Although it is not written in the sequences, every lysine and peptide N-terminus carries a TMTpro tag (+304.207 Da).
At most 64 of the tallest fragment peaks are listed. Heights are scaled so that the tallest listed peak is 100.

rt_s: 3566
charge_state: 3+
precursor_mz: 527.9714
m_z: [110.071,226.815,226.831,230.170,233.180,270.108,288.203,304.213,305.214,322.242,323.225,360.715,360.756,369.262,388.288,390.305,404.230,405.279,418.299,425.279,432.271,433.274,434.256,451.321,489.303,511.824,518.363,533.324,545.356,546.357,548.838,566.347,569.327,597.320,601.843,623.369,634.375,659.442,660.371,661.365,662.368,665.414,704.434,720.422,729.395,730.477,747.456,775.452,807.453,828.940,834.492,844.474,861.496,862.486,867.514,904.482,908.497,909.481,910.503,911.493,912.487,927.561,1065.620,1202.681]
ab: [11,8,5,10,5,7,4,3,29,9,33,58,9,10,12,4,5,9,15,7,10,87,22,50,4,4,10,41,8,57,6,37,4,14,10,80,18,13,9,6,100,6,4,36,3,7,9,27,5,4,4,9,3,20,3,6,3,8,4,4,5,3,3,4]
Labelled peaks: y1 at 451.321, y2 at 566.347, y3 at 623.369, y4 at 720.422, y4^2+ at 360.715, y5 at 807.453, y5^2+ at 404.230, b1 at 418.299, b2 at 533.324, b3 at 662.368, b4 at 775.452, b5 at 862.486, b5-H2O at 844.474, a1 at 390.305, a3 at 634.375, a4 at 747.456, a5 at 834.492, internal-PGD at 270.108, intact tag at 305.214
Peptide call: LDEISPGDK
Conf.: almost certain, 99%
Formula: C57[13C]14H118N12[15N]4O23; Theoretical neutral mass: 1580.8907 Da; Explained intensity: 54%; Bonds covered: 8 of 8; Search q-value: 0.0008; Neutral mass: 1580.892 Da

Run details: The protease used was trypsin. Instrument for these spectra: Orbitrap Fusion Lumos.